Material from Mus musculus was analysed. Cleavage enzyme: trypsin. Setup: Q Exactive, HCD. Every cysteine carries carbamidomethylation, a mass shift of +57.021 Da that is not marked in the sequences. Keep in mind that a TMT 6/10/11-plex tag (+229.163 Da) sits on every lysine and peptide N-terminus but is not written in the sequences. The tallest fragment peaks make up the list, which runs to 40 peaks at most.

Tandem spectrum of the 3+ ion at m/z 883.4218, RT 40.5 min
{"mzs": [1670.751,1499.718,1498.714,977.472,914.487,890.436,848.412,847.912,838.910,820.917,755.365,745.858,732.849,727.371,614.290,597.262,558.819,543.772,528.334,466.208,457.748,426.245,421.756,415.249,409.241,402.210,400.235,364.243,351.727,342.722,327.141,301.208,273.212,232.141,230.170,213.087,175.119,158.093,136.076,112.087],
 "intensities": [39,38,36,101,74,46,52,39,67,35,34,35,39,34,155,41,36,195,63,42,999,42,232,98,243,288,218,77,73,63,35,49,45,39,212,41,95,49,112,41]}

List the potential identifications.
ANIRDN[Deamidated]GDGTYTVSYLPDM[Oxidation]SGR
Confidence: 0.99
Other contenders: none

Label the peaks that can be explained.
{"y1": 175.119, "y2": 232.141, "y4": 466.208, "b1": 301.208, "b2": 415.249, "b3": 528.334, "b4 2+": 342.722, "b5 2+": 400.235, "b6": 914.487, "b6 2+": 457.748, "b8 2+": 543.772, "b14 2+": 847.912, "y1-NH3": 158.093, "y4-CH4SO": 402.210, "y7-CH4SO": 727.371, "y8-CH4SO": 890.436, "y14-CH4SO": 1498.714, "b10-NH3 2+": 614.290, "b12-H2O 2+": 745.858, "b14-H2O 2+": 838.910, "b16-NH3 2+": 977.472, "a1": 273.212, "int PD": 213.087, "immonium R-NH3": 112.087, "immonium Y": 136.076, "whole tag": 230.170, "b14 2+ isotope": 848.412, "y14-CH4SO isotope": 1499.718}

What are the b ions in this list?
b1, b2, b3, b4, b5, b6, b8 and b14.